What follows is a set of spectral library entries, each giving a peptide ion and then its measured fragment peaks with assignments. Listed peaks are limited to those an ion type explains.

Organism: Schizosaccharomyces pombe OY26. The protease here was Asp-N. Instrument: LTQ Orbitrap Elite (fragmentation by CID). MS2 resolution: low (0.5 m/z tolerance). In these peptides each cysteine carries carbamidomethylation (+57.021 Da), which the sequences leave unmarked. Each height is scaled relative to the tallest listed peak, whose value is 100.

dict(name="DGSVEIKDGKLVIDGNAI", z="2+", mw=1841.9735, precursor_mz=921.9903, mz_values=[684.33,735.53,826.40,999.54,1029.48,1114.56,1142.67,1224.59,1225.68,1241.65,1354.74,1469.80], intensity_values=[41,84,35,92,74,62,45,34,39,100,90,34], label=["y7-NH3","b14²⁺","b8-H2O","y10","b10","y11","b11","b12-NH3","y12-NH3","b12","b13","b14"])
Conf.: confident, 99%

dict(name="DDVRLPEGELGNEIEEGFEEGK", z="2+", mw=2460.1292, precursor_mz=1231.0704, mz_values=[599.42,666.47,777.41,795.35,796.36,825.61,924.37,1011.60,1012.53,1037.55,1038.65,1107.69,1115.81,1124.59,1166.52,1173.75,1181.88,1280.62,1337.74,1338.78,1424.79,1425.68,1450.68,1537.90,1539.04,1636.95,1638.07,1666.80,1667.82,1796.05,1797.12], intensity_values=[23,68,30,47,28,26,43,61,25,48,26,100,100,41,28,93,32,22,52,37,57,46,46,66,31,48,38,50,37,56,34], label=["b5","y6","y7-H2O","y7","y7 13C","b7","y8","b9","b9 13C","y9","y9 13C","b10-NH3","y20²⁺","b10","y10","y21²⁺","b11","y11","y12","y12 13C","b13","b13 13C","y13","b14","b14 13C","y15","y15 13C","b15","b15 13C","b16","b16 13C"])
Conf.: confident, 99%

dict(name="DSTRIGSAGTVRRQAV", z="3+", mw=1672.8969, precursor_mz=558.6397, mz_values=[460.27,520.51,608.10,717.44,728.47,788.33], intensity_values=[3,100,24,3,5,2], label=["b4","y15³⁺","y12²⁺","b7","y6","b8"])
Conf.: confident, 99%